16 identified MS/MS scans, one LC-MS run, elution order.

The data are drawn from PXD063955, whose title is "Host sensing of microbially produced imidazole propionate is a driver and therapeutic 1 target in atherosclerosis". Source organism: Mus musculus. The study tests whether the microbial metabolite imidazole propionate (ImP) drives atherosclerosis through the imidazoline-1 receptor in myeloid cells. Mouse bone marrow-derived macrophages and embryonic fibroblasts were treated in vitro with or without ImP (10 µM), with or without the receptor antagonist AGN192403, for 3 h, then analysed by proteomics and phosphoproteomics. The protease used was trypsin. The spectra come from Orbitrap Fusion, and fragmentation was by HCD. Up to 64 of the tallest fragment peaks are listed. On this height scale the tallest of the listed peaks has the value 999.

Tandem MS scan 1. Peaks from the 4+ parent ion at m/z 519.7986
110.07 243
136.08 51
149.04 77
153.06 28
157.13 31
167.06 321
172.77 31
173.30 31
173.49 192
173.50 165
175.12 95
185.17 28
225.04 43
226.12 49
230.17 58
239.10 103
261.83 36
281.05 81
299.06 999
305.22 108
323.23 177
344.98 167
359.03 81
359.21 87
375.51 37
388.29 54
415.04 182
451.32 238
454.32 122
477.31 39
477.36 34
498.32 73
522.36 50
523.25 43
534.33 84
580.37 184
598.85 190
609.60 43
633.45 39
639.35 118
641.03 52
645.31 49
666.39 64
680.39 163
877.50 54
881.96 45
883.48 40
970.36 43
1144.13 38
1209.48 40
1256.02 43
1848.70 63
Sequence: (tmtpro)-K(tmtpro)GIC(cam)EYHEK(tmtpro)
Estimated confidence: 0.99
Fragment assignments: y1 = 451.32; y2 = 580.37; y3++ = 359.21; b3++ = 454.32; b4++ = 534.33; b5++ = 598.85; b6++ = 680.39; Imm-H = 110.07; Imm-Y = 136.08; cleaved tag = 305.22

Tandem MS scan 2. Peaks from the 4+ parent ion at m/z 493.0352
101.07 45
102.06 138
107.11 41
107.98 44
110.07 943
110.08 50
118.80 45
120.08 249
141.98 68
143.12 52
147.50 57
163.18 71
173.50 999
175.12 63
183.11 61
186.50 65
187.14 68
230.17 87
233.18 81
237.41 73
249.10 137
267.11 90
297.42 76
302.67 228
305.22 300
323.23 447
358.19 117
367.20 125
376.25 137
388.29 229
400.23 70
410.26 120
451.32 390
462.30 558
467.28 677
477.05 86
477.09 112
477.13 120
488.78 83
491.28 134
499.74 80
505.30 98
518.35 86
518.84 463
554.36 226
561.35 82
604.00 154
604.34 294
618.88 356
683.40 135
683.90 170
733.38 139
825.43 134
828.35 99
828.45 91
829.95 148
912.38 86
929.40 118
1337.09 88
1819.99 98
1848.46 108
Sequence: (tmtpro)-LQEK(tmtpro)EEC(cam)LRR
Estimated confidence: 0.90
Fragment assignments: y1 = 175.12; y4 = 604.34; y4++ = 302.67; y5 = 733.38; y5++ = 367.20; b4++ = 554.36; b5++ = 618.88; b6++ = 683.40; y5-H2O++ = 358.19; prec-NH3++++ = 488.78; Imm-Q = 101.07; Imm-E = 102.06; cleaved tag = 305.22; b6++ isotope = 683.90

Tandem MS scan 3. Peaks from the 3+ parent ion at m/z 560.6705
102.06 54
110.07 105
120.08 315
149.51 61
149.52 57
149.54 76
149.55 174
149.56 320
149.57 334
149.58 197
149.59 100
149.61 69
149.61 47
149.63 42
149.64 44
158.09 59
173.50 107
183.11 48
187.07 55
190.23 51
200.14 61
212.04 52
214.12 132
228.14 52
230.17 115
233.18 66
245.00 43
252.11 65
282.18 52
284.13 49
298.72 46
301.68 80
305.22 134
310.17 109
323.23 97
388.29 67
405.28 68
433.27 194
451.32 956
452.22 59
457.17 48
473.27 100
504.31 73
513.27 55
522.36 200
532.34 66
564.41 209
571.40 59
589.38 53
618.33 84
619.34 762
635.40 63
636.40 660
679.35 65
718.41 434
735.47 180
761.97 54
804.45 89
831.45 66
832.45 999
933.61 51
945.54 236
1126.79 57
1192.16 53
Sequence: (tmtpro)-QADVNLVNAK(tmtpro)
Estimated confidence: 0.99
Fragment assignments: y1 = 451.32; y2 = 522.36; y3 = 636.40; y4 = 735.47; b1 = 433.27; b2 = 504.31; b3 = 619.34; b4 = 718.41; b5 = 832.45; b6 = 945.54; a1 = 405.28; a5 = 804.45; int. AD = 187.07; int. NL-CO = 200.14; int. VN = 214.12; int. NL = 228.14; cleaved tag = 305.22

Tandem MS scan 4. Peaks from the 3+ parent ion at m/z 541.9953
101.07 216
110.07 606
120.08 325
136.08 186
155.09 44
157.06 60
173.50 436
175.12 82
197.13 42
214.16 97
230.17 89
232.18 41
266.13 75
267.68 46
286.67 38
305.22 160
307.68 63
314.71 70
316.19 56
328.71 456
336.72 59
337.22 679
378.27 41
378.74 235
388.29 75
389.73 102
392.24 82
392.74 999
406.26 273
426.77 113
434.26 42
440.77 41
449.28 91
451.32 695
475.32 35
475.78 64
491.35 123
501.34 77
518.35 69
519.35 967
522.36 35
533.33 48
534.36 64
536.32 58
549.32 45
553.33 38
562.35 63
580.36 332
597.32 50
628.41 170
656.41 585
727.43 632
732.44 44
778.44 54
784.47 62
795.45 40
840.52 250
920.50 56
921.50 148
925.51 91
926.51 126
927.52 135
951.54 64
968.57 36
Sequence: (tmtpro)-TLHQIFEK(tmtpro)
Estimated confidence: 0.99
Fragment assignments: y1 = 451.32; y2 = 580.36; y3 = 727.43; y4 = 840.52; y5 = 968.57; y6++ = 553.33; b1 = 406.26; b2 = 519.35; b3 = 656.41; b3++ = 328.71; b4 = 784.47; b4++ = 392.74; b5++ = 449.28; y2-H2O = 562.35; y5-NH3 = 951.54; y5-H2O++ = 475.78; b2-H2O = 501.34; b5-NH3++ = 440.77; a1 = 378.27; a2 = 491.35; a3 = 628.41; prec-NH3+++ = 536.32; int. HQ = 266.13; Imm-Q = 101.07; Imm-H = 110.07; Imm-F = 120.08; cleaved tag = 305.22

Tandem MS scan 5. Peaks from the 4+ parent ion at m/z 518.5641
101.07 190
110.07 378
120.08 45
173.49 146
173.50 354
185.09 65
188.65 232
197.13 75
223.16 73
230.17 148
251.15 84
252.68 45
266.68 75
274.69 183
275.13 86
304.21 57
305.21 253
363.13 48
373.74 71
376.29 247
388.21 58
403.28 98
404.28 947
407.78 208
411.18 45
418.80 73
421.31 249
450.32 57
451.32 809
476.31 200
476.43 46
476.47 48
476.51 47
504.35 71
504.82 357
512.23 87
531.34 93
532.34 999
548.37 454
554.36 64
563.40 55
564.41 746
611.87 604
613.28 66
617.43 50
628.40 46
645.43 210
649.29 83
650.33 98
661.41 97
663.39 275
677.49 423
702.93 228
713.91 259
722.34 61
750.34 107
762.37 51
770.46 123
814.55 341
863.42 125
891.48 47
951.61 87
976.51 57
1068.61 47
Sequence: (tmtpro)-VQLTTC(cam)IHHIIK(tmtpro)
Estimated confidence: 0.99
Fragment assignments: y1 = 451.32; y2 = 564.41; y3 = 677.49; y4 = 814.55; y4++ = 407.78; y5 = 951.61; y5++ = 476.31; y8++ = 663.39; y9++ = 713.91; y10++ = 770.46; b1 = 404.28; b2 = 532.34; b3 = 645.43; b3-NH3 = 628.40; a1 = 376.29; a2 = 504.35; a3 = 617.43; int. IH-CO = 223.16; int. IH = 251.15; int. HH = 275.13; int. TTC(cam) = 363.13; int. IHH = 388.21; int. C(cam)IH = 411.18; int. TC(cam)IH = 512.23; Imm-Q = 101.07; Imm-H = 110.07; cleaved tag = 305.21

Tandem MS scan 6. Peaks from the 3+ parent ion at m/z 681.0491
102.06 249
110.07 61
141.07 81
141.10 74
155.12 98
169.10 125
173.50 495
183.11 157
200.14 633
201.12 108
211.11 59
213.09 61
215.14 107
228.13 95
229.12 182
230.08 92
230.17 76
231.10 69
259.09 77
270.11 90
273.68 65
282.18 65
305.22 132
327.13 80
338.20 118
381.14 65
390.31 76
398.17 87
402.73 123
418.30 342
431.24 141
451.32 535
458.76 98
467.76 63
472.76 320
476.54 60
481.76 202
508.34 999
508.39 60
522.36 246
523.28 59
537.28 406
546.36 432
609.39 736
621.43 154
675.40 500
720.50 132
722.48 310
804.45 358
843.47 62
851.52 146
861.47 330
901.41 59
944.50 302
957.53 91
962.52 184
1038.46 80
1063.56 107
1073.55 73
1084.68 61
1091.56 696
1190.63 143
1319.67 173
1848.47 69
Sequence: (tmtpro)-IQEEGTEVELTGK(tmtpro)
Estimated confidence: 0.99
Fragment assignments: y1 = 451.32; y2 = 508.34; y3 = 609.39; y4 = 722.48; y5 = 851.52; b1 = 418.30; b2 = 546.36; b3 = 675.40; b4 = 804.45; b5 = 861.47; b6 = 962.52; b7 = 1091.56; b8 = 1190.63; b9 = 1319.67; b6-H2O = 944.50; b7-H2O = 1073.55; a1 = 390.31; a7 = 1063.56; int. EV-CO = 201.12; int. EV-H2O = 211.11; int. TE-H2O = 213.09; int. LT = 215.14; int. EV = 229.12; int. TE = 231.10; int. EE = 259.09; Imm-E = 102.06; cleaved tag = 305.22

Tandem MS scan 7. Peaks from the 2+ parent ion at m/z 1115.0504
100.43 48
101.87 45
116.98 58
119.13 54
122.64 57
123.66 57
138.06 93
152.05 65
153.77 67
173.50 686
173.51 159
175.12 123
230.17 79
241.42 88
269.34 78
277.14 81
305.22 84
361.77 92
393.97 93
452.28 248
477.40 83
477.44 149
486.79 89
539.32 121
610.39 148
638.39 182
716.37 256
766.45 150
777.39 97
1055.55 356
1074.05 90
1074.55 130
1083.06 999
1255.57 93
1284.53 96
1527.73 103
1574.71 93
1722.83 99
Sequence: (tmtpro)-FSVQTM(ox)C(cam)PIEGEGNIAR
Estimated confidence: 0.90
Fragment assignments: y1 = 175.12; y7 = 716.37; y10 = 1055.55; b1 = 452.28; b2 = 539.32; b3 = 638.39; b4 = 766.45; y14-CH4SO = 1527.73; y14-NH3 = 1574.71; a3 = 610.39; prec-CH4SO++ = 1083.06; cleaved tag = 305.22

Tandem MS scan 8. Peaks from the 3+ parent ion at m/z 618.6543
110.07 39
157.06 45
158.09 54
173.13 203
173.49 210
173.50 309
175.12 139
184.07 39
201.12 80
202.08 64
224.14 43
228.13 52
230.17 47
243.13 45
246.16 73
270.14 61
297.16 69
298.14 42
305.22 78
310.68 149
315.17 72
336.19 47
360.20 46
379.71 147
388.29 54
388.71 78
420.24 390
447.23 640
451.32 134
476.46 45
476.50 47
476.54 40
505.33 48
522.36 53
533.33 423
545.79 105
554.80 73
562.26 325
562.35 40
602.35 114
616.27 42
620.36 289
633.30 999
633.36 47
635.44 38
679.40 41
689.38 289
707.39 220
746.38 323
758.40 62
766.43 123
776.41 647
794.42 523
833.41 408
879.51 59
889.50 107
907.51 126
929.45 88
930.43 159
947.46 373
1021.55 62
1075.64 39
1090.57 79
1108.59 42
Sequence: (tmtpro)-DISSSLNSLADSNAR
Estimated confidence: 0.99
Fragment assignments: y1 = 175.12; y2 = 246.16; y3 = 360.20; y4 = 447.23; y5 = 562.26; y6 = 633.30; y7 = 746.38; y8 = 833.41; y9 = 947.46; b1 = 420.24; b2 = 533.33; b3 = 620.36; b4 = 707.39; b5 = 794.42; b6 = 907.51; b7 = 1021.55; b8 = 1108.59; y1-NH3 = 158.09; y6-NH3 = 616.27; y9-H2O = 929.45; y9-NH3 = 930.43; b3-H2O = 602.35; b4-H2O = 689.38; b5-H2O = 776.41; b6-H2O = 889.50; b8-H2O = 1090.57; a2 = 505.33; a4 = 679.40; a5 = 766.43; a6 = 879.51; int. IS-CO = 173.13; int. NS-H2O = 184.07; int. IS = 201.12; int. NS = 202.08; int. LN = 228.13; int. SLN-H2O = 297.16; int. SLN = 315.17; cleaved tag = 305.22

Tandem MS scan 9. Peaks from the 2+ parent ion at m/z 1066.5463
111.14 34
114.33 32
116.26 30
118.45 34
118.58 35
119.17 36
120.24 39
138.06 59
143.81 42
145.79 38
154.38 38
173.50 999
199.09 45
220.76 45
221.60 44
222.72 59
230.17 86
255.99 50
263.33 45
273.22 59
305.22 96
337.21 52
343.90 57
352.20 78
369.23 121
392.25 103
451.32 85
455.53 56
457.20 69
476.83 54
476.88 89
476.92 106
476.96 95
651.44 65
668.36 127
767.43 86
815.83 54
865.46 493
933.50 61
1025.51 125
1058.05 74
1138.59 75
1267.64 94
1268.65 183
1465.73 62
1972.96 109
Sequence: (tmtpro)-SFEVEEIEPPNSTPPR
Estimated confidence: 0.90
Fragment assignments: y3 = 369.23; y8 = 865.46; b1 = 392.25; b3 = 668.36; b4 = 767.43; b6 = 1025.51; b7 = 1138.59; b8 = 1267.64; y3-NH3 = 352.20; cleaved tag = 305.22

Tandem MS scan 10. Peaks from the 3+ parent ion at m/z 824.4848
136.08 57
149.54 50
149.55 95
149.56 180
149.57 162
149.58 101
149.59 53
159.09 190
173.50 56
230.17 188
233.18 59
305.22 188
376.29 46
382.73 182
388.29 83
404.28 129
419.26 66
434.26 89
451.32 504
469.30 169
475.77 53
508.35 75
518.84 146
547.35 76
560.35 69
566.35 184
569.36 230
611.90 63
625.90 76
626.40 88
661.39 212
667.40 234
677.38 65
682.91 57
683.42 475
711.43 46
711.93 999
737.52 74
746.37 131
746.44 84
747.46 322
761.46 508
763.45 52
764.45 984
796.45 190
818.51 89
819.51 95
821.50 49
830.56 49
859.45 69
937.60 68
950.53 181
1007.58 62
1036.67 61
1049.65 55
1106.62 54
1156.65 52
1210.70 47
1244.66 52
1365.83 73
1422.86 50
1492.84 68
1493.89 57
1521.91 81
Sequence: (tmtpro)-K(tmtpro)AEVTLDGVWPTDK(tmtpro)
Estimated confidence: 0.99
Fragment assignments: y1 = 451.32; y2 = 566.35; y3 = 667.40; y4 = 764.45; y4++ = 382.73; y5 = 950.53; y5++ = 475.77; y7 = 1106.62; b1 = 737.52; b3 = 937.60; b3++ = 469.30; b4 = 1036.67; b4++ = 518.84; b5++ = 569.36; b6++ = 625.90; b7 = 1365.83; b7++ = 683.42; b8 = 1422.86; b8++ = 711.93; b9 = 1521.91; b9++ = 761.46; y4-H2O = 746.44; y13-NH3++ = 859.45; b5-H2O++ = 560.35; Imm-W = 159.09; cleaved tag = 305.22; b6++ isotope = 626.40

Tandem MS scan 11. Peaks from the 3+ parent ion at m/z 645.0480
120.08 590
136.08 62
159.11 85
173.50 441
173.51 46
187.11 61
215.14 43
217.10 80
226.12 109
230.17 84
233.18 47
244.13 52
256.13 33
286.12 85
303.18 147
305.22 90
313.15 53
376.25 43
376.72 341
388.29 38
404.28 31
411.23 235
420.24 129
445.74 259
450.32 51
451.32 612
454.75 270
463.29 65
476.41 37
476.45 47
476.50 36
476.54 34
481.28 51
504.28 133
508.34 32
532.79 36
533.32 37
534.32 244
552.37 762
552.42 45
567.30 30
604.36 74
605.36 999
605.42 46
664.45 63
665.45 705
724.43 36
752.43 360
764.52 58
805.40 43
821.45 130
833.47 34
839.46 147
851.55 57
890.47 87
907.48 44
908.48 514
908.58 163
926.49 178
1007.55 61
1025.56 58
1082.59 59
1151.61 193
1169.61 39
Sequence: (tmtpro)-ASAAFSSVGSVITK(tmtpro)
Estimated confidence: 0.99
Fragment assignments: y1 = 451.32; y2 = 552.37; y3 = 665.45; y4 = 764.52; y5 = 851.55; y6 = 908.58; b1 = 376.25; b2 = 463.29; b3 = 534.32; b4 = 605.36; b5 = 752.43; b6 = 839.46; b7 = 926.49; b8 = 1025.56; b9 = 1082.59; b10 = 1169.61; b6-H2O = 821.45; b7-H2O = 908.48; b8-H2O = 1007.55; b10-H2O = 1151.61; a5 = 724.43; int. SV-CO = 159.11; int. SV = 187.11; int. IT = 215.14; int. SVG-H2O = 226.12; int. SVG = 244.13; Imm-F = 120.08; cleaved tag = 305.22

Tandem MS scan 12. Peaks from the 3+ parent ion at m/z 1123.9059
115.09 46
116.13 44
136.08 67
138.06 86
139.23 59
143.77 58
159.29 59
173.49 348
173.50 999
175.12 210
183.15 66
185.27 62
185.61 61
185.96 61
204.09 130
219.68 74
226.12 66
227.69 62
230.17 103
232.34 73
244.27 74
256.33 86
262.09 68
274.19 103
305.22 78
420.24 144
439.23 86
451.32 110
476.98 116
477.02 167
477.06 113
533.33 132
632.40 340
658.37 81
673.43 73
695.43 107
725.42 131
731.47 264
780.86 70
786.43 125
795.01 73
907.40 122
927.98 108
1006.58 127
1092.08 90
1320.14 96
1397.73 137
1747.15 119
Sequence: (tmtpro)-DLVVPEK(tmtpro)WEESGPQFITNC(cam)EEVR
Estimated confidence: 0.90
Fragment assignments: y1 = 175.12; y2 = 274.19; y7 = 907.40; y19++ = 1320.14; b1 = 420.24; b2 = 533.33; b3 = 632.40; b4 = 731.47; b7++ = 695.43; cleaved tag = 305.22

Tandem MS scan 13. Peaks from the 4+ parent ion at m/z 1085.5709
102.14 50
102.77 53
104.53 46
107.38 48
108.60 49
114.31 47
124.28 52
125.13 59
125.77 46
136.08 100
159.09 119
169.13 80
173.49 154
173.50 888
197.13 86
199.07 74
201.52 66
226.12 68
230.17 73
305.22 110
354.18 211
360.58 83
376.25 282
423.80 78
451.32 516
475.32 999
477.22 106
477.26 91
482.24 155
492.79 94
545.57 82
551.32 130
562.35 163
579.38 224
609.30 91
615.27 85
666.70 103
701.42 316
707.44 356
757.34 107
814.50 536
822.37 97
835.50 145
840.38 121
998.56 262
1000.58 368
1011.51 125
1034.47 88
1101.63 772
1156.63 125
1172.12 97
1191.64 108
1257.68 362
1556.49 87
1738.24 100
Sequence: (tmtpro)-AVPEIWTPAGQQSSTTPVLGPSSTANSITASYQQQK(tmtpro)
Estimated confidence: 0.90
Fragment assignments: y1 = 451.32; y2 = 579.38; y3 = 707.44; y4 = 835.50; y5 = 998.56; y7 = 1156.63; y8 = 1257.68; b1 = 376.25; b2 = 475.32; b4 = 701.42; b5 = 814.50; b6 = 1000.58; b7 = 1101.63; y2-NH3 = 562.35; int. VP-CO = 169.13; int. VP = 197.13; int. PAG = 226.12; int. PAGQ = 354.18; int. PAGQQ = 482.24; int. PVLGPS = 551.32; Imm-Y = 136.08; Imm-W = 159.09; cleaved tag = 305.22

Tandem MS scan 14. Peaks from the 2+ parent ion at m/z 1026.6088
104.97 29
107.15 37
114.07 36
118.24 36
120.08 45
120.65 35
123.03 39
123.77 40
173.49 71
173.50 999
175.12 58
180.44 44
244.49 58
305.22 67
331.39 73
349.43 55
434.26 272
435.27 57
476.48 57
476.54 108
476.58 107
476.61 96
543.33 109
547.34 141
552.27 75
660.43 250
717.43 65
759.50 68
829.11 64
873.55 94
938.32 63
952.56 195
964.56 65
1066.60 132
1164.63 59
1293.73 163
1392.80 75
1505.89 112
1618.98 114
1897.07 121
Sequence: (tmtpro)-ELLVNLNPIAQPLASR
Estimated confidence: 0.99
Fragment assignments: y1 = 175.12; y5 = 543.33; y9 = 952.56; y10 = 1066.60; y12 = 1293.73; y13 = 1392.80; y14 = 1505.89; y15 = 1618.98; b1 = 434.26; b2 = 547.34; b3 = 660.43; b4 = 759.50; b5 = 873.55; cleaved tag = 305.22

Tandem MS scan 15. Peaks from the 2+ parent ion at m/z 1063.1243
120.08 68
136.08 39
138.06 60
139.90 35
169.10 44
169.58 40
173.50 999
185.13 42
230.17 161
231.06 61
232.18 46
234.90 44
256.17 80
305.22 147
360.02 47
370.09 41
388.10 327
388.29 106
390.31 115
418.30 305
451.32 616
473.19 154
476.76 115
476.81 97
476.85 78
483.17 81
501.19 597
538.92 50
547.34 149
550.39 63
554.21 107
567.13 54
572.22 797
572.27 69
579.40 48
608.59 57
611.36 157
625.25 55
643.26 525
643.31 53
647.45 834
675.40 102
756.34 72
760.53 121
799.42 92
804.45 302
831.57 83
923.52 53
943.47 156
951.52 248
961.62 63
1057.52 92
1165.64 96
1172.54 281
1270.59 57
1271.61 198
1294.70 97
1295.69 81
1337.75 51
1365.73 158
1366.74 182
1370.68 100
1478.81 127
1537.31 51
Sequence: (tmtpro)-IEQEFLTEALPVK(tmtpro)
Estimated confidence: 0.99
Fragment assignments: y1 = 451.32; y2 = 550.39; y3 = 647.45; y4 = 760.53; y5 = 831.57; b1 = 418.30; b2 = 547.34; b3 = 675.40; b4 = 804.45; b5 = 951.52; b7 = 1165.64; b8 = 1294.70; b9 = 1365.73; b10 = 1478.81; a1 = 390.31; a5 = 923.52; Imm-F = 120.08; cleaved tag = 305.22; b9 isotope = 1366.74

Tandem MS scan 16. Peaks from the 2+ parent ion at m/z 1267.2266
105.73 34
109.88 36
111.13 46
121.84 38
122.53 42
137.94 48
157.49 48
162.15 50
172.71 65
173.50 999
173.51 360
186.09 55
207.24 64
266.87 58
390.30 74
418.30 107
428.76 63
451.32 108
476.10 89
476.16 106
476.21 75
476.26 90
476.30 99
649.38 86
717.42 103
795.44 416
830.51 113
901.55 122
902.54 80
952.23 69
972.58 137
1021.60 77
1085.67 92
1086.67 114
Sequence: (tmtpro)-LGNAGIAALC(cam)PGLLLPSC(cam)K(tmtpro)
Estimated confidence: 0.99
Fragment assignments: y1 = 451.32; y4 = 795.44; y6 = 1021.60; b1 = 418.30; b5 = 717.42; b6 = 830.51; b7 = 901.55; b8 = 972.58; b9 = 1085.67; a1 = 390.30; b9 isotope = 1086.67